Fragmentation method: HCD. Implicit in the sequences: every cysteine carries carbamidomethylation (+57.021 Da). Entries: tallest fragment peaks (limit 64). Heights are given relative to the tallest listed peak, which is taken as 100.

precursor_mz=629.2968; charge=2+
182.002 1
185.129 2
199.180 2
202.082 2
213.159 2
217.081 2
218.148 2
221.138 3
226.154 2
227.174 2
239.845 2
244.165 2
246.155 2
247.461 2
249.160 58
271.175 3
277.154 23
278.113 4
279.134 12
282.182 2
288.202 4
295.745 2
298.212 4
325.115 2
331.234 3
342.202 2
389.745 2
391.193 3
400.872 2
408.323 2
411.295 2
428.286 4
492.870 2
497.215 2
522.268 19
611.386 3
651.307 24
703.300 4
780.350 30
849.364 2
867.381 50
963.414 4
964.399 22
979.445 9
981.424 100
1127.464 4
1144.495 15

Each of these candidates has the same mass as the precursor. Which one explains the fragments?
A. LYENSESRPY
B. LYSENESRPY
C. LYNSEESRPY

Result: C, LYNSEESRPY. A count of matched b and y ions gives 7 for A, 7 for B and 10 for C.

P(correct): 0.99
What each peak is:
279.134	y(2)
522.268	y(4)
651.307	y(5)
780.350	y(6)
867.381	y(7)
981.424	y(8)
1144.495	y(9)
277.154	b(2)
391.193	b(3)
979.445	b(8)
849.364	y(7)-H2O
963.414	y(8)-H2O
964.399	y(8)-NH3
1127.464	y(9)-NH3
249.160	a(2)
202.082	internal NS
217.081	internal SE
278.113	internal YN